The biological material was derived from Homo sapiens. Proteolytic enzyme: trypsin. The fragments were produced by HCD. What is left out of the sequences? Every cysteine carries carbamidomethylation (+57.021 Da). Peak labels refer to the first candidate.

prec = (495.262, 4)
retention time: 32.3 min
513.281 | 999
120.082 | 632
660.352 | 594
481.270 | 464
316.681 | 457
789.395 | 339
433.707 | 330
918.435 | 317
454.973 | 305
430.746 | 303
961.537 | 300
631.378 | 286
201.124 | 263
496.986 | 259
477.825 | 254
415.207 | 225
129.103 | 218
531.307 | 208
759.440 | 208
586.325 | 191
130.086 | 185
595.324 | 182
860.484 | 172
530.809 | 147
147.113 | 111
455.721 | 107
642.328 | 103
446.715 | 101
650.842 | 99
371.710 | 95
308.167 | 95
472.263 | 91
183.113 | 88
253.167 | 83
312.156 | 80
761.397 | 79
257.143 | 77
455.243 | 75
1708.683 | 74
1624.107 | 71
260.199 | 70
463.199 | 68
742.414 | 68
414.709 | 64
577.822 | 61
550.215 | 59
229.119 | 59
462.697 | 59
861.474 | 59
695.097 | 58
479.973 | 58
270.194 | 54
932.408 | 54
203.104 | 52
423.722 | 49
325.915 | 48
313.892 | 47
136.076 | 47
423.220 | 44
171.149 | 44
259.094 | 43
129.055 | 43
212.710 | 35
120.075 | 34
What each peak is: 147.113: y1 | 260.199: y2 | 631.378: y5 | 759.440: y6 | 860.484: y7 | 430.746: y7(2+) | 961.537: y8 | 481.270: y8(2+) | 530.809: y9(2+) | 595.324: y10(2+) | 270.194: b2 | 513.281: b4 | 257.143: b4(2+) | 660.352: b5 | 789.395: b6 | 918.435: b7 | 129.103: y1-H2O | 130.086: y1-NH3 | 742.414: y6-NH3 | 371.710: y6-NH3(2+) | 472.263: y8-H2O(2+) | 586.325: y10-H2O(2+) | 650.842: y11-H2O(2+) | 253.167: b2-NH3 | 642.328: b5-H2O | 761.397: a6 | 183.113: int VT-H2O | 201.124: int VT | 203.104: int TT | 229.119: int EV | 259.094: int EE | 120.082: Imm-F
Peptide call: LRQDFEEVTTQNEKLK
How sure: 0.99
Mods: none
Calculated monoisotopic mass: 1977.0167 Da
Cleavages seen: 11 of 15
Protein match: E3 ubiquitin-protein ligase BRE1A (RNF20, Q5VTR2)
Protein positions: 349-364
Neutral mass: 1977.019 Da